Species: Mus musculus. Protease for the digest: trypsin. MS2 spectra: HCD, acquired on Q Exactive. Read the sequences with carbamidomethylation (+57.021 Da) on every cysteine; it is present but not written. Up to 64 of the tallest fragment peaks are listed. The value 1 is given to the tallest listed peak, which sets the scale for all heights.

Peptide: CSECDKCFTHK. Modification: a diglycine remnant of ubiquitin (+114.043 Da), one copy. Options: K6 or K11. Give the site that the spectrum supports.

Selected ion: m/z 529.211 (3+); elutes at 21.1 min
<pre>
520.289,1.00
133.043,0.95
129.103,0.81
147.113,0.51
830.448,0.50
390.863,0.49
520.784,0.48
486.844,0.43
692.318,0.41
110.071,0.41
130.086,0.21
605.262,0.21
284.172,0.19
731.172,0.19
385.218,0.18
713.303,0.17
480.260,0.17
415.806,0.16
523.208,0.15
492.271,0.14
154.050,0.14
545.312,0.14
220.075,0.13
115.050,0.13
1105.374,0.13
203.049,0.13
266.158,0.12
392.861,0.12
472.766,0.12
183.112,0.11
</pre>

The evidence from y(1) at 147.113, y(2) at 284.172 and y(5) at 692.318 fits K6 and not K11. The site turns out to be K6: CSECDK[+114.0429]CFTHK.

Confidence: 99%
Annotated peaks: [(110.071, "imm. H"), (129.103, "y(1)-H2O"), (130.086, "y(1)-NH3"), (133.043, "a(1)"), (147.113, "y(1)"), (220.075, "a(2)"), (284.172, "y(2)"), (385.218, "y(3)"), (523.208, "prec-H2O 3+"), (605.262, "y(8) 2+"), (692.318, "y(5)"), (713.303, "y(10) 2+")]